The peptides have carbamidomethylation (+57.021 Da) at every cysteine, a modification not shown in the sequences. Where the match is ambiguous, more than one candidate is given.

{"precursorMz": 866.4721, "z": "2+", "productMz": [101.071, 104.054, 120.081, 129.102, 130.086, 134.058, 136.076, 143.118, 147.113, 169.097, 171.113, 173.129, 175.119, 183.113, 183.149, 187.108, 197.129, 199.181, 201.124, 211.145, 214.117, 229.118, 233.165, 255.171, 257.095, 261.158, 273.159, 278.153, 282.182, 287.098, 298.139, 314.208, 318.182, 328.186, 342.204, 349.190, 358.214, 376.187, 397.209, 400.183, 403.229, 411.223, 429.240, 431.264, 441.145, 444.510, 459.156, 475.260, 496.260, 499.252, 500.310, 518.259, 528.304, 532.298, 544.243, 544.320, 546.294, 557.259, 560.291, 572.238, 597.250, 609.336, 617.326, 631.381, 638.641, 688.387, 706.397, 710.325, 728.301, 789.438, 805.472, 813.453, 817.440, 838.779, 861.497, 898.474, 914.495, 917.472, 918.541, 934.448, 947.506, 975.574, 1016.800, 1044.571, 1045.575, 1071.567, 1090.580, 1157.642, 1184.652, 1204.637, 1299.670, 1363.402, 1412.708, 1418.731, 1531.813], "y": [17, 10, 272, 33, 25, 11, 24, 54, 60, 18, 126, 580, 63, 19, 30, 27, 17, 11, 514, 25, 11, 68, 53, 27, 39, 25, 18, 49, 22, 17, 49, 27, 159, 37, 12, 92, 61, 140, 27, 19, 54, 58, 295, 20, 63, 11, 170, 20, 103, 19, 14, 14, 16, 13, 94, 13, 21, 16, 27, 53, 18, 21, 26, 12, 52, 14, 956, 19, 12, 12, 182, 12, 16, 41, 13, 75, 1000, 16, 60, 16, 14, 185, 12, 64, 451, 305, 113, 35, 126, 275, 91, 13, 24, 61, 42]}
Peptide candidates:
#1 TVLDVNDGLVPLFAMK: 99%
Modifications: none; Calculated mass: 1730.9277 Da; Matched intensity: 55%; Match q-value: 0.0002; Protein match: Eukaryotic translation initiation factor 3 subunit L (Tb10.70.2570, Q38BD7); Location: 392-407; Taxon: Trypanosoma brucei; Stretches of unproven order: T1-V2
Identified fragments:
147.113: y1
278.153: y2
349.190: y3
496.260: y4
609.336: y5
706.397: y6
805.472: y7
918.541: y8
975.574: y9
1090.580: y10
1204.637: y11
1418.731: y13
1531.813: y14
201.124: b2
314.208: b3
429.240: b4
528.304: b5
129.102: y1-H2O
130.086: y1-NH3
183.113: b2-H2O
411.223: b4-H2O
173.129: a2
500.310: a5
143.118: internal GL-CO
171.113: internal GL
183.149: internal PL-CO
197.129: internal VP
211.145: internal PL
214.117: internal VN
229.118: internal LD
233.165: internal LF-CO
261.158: internal LF
287.098: internal NDG
328.186: internal VLD
358.214: internal PLF
400.183: internal NDGL
560.291: internal PLFAM
104.054: imm. M
120.081: imm. F

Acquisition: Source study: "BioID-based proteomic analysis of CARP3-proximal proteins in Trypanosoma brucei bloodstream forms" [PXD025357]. The biological material was derived from Trypanosoma brucei. The proteins had been digested by trypsin. Measurements were performed with Q Exactive as the instrument. Charge deconvolution was applied to those fragments whose charge was readable.